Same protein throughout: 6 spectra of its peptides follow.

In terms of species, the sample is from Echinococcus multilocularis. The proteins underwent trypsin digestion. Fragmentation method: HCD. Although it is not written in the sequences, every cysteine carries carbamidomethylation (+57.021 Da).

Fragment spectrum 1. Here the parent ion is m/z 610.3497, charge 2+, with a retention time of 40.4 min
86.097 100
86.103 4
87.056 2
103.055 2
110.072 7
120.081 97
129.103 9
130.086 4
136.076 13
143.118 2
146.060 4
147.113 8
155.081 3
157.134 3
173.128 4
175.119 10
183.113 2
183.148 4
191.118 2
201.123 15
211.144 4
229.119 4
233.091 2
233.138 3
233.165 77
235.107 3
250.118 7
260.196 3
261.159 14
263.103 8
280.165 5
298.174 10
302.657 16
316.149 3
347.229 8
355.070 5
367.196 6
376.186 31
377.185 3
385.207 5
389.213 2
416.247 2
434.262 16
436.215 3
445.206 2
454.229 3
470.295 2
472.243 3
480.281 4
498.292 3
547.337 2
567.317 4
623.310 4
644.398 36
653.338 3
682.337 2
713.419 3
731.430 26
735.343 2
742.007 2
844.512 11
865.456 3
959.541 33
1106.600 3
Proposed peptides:
1. LFDISPLSSLK: 0.99
Labelled peaks: 86.10 = imm(L/I), 120.08 = imm(F), 129.10 = y(1)-H2O+, 130.09 = y(1)-NH3+, 147.11 = y(1)+, 173.13 = internal IS-CO, 183.11 = internal IS-H2O, 183.15 = internal PL-CO, 201.12 = internal IS, 211.14 = internal PL, 229.12 = internal DI, 233.17 = a(2)+, 235.11 = internal FD-CO, 260.20 = y(2)+, 261.16 = b(2)+, 263.10 = internal FD, 280.17 = internal ISP-H2O, 298.17 = internal ISP, 316.15 = internal DIS, 347.23 = y(3)+, 376.19 = b(3)+, 385.21 = internal SPLS, 416.25 = y(4)-H2O+, 434.26 = y(4)+, 498.29 = internal PLSSL, 644.40 = y(6)+, 713.42 = y(7)-H2O+, 731.43 = y(7)+, 844.51 = y(8)+, 959.54 = y(9)+, 1106.60 = y(10)+

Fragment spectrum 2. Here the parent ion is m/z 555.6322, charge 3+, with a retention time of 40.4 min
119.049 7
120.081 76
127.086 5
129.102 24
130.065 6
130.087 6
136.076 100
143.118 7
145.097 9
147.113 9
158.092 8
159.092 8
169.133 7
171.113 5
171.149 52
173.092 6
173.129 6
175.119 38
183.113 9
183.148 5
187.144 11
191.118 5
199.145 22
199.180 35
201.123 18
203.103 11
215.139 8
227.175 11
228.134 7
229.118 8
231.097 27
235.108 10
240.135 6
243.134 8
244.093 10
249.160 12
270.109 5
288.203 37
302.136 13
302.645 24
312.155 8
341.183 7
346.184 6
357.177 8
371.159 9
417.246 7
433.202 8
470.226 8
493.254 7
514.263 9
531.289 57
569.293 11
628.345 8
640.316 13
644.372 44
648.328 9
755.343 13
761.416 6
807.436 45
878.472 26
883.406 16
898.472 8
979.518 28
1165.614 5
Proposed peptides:
1. VVTEASVTAYLNEIR: 0.99
Labelled peaks: 136.08 = imm(Y), 145.10 = internal TA-CO, 158.09 = y(1)-NH3+, 171.15 = a(2)+, 173.09 = internal TA, 173.13 = internal VT-CO, 175.12 = y(1)+, 183.11 = internal VT-H2O, 199.15 = b(2)+, 201.12 = internal VT, 203.10 = internal TE-CO, 215.14 = internal EI-CO, 228.13 = internal LN, 231.10 = internal TE, 235.11 = internal AY, 243.13 = internal EI, 244.09 = internal NE, 288.20 = y(2)+, 302.14 = internal TEA, 357.18 = internal LNE, 417.25 = y(3)+, 514.26 = y(4)-NH3+, 531.29 = y(4)+, 569.29 = b(6)-H2O+, 644.37 = y(5)+, 807.44 = y(6)+, 878.47 = y(7)+, 979.52 = y(8)+, 1165.61 = y(10)+

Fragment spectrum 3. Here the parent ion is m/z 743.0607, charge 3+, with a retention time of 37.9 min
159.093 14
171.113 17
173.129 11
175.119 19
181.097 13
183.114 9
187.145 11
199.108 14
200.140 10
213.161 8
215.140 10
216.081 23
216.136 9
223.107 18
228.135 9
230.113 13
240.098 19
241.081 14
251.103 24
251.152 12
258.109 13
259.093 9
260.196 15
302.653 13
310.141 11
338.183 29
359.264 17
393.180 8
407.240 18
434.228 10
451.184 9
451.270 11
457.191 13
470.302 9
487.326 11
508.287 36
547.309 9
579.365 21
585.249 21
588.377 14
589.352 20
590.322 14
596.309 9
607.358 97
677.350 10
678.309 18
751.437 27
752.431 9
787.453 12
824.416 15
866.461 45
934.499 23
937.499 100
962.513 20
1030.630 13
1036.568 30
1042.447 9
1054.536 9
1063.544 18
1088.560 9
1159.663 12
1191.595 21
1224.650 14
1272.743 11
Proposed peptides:
1. TVHLGVPTEEQVADYTQVLK: 0.99
Labelled peaks: 171.11 = internal LG, 173.13 = a(2)+, 181.10 = internal PT-H2O, 183.11 = b(2)-H2O+, 199.11 = internal PT, 200.14 = internal QV-CO, 213.16 = internal VL, 228.14 = internal QV, 230.11 = internal TQ, 240.10 = internal EQ-H2O, 241.08 = internal EE-H2O, 251.15 = internal HL, 258.11 = internal EQ, 259.09 = internal EE, 260.20 = y(2)+, 338.18 = b(3)+, 359.26 = y(3)+, 393.18 = internal YTQ, 407.24 = internal VHLG, 451.18 = internal ADYT, 451.27 = b(4)+, 457.19 = internal PTEE, 470.30 = y(4)-NH3+, 487.33 = y(4)+, 508.29 = b(5)+, 579.37 = a(6)+, 585.25 = internal PTEEQ, 588.38 = y(5)+, 589.35 = b(6)-H2O+, 596.31 = b(11)++, 607.36 = b(6)+, 751.44 = y(6)+, 787.45 = b(8)-H2O+, 866.46 = y(7)+, 934.50 = b(9)+, 937.50 = y(8)+, 1036.57 = y(9)+, 1063.54 = b(10)+, 1191.60 = b(11)+

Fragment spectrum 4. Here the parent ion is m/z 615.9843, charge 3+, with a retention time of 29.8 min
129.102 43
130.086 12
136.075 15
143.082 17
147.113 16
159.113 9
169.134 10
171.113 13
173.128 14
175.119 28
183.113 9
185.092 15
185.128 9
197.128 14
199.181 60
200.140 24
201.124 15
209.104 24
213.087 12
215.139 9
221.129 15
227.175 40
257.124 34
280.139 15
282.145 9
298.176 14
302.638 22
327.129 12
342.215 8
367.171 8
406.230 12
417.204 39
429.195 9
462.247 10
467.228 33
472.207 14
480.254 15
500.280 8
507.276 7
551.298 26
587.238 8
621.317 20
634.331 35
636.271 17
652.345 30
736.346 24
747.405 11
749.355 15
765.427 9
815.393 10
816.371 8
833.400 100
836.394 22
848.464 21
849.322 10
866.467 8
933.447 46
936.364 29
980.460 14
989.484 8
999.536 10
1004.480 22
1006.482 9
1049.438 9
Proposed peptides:
1. AHASLATLTFPDNTTGTK: 0.99
Labelled peaks: 129.10 = y(1)-H2O+, 130.09 = y(1)-NH3+, 147.11 = y(1)+, 209.10 = b(2)+, 280.14 = b(3)+, 327.13 = internal PDN, 367.17 = b(4)+, 406.23 = y(4)+, 417.20 = y(8)++, 462.25 = b(5)-H2O+, 480.25 = b(5)+, 507.28 = y(5)+, 551.30 = b(6)+, 621.32 = y(6)+, 634.33 = b(7)-H2O+, 652.35 = b(7)+, 736.35 = y(7)+, 747.41 = b(8)-H2O+, 765.43 = b(8)+, 815.39 = y(8)-H2O+, 816.37 = y(8)-NH3+, 833.40 = y(8)+, 848.46 = b(9)-H2O+, 866.47 = b(9)+, 980.46 = y(9)+
Probable second peptide in the scan: AANLPTTELSFDDCHR/3 at m/z 616.29, with 143.08 = b(2)+, 175.12 = y(1)+, 257.12 = b(3)+, 472.21 = y(3)+, 587.24 = y(4)+, 936.36 = y(7)+, 1049.44 = y(8)+

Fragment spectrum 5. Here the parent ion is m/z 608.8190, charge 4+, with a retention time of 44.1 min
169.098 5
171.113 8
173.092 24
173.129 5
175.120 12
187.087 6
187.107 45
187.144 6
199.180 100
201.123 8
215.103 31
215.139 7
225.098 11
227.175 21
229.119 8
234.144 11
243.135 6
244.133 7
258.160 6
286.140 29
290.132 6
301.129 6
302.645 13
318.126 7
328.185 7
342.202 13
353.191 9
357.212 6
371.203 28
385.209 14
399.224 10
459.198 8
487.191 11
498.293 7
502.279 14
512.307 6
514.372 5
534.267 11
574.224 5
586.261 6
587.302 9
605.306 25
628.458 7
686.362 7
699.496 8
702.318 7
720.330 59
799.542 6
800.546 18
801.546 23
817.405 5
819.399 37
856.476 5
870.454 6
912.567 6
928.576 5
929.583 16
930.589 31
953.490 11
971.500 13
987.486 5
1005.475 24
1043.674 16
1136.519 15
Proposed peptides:
1. LIDVAVLDKETVMWVDAYHSK: 0.99
Labelled peaks: 171.11 = internal VA, 173.13 = internal TV-CO, 187.11 = internal DV-CO, 199.18 = a(2)+, 201.12 = internal TV, 215.10 = internal DV, 225.10 = internal HS, 227.18 = b(2)+, 229.12 = internal ID, 234.14 = y(2)+, 286.14 = internal DVA, 290.13 = internal MW-CO, 301.13 = internal YH, 318.13 = internal MW, 328.19 = internal IDV, 342.20 = b(3)+, 353.19 = y(3)-H2O+, 357.21 = internal LDK, 371.20 = y(3)+, 385.21 = internal DVAV, 399.22 = internal IDVA, 459.20 = internal AYHS, 487.19 = internal DAYH, 512.31 = b(5)+, 534.27 = y(4)+, 605.31 = y(5)+, 702.32 = y(6)-H2O+, 720.33 = y(6)+, 819.40 = y(7)+, 1005.48 = y(8)+, 1136.52 = y(9)+
Probable second peptide in the scan: TAIETAILLLR/2 at m/z 607.38, with 173.09 = b(2)+, 175.12 = y(1)+, 514.37 = y(4)+, 587.30 = b(6)+, 799.54 = y(7)+, 928.58 = y(8)+

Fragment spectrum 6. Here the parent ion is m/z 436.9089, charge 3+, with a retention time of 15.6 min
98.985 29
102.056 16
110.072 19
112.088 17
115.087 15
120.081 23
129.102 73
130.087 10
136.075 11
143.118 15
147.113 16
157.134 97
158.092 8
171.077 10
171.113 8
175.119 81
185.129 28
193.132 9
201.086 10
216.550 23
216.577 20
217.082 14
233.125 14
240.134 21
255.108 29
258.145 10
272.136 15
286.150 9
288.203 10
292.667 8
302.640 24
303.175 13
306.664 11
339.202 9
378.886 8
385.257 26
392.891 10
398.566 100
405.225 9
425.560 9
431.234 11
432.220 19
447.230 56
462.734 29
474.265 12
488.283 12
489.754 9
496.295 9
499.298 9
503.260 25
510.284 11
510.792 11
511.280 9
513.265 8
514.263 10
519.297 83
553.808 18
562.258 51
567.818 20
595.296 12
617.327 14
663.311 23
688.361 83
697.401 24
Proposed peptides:
1. DRPSRPTNPIR: 0.99
Labelled peaks: 112.09 = imm(R-NH3), 158.09 = y(1)-NH3+, 175.12 = y(1)+, 193.13 = y(3)++, 255.11 = b(2)-NH3+, 272.14 = b(2)+, 288.20 = y(2)+, 306.66 = b(5)++, 385.26 = y(3)+, 398.57 = y(10)+++, 431.23 = precursor-NH3+++, 462.73 = b(8)++, 499.30 = y(4)+, 519.30 = y(9)++, 595.30 = b(5)-NH3+, 697.40 = y(6)+

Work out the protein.
Xaa pro aminopeptidase (EmuJ_000864100, A0A068YFP8).

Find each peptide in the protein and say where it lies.
DRPSRPTNPIR (160-170), LFDISPLSSLK (306-316), VVTEASVTAYLNEIR (372-386), TVHLGVPTEEQVADYTQVLK (447-466), AHASLATLTFPDNTTGTK (467-484), LIDVAVLDKETVMWVDAYHSK (596-616).

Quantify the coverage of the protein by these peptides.
96 of 660 residues (15%).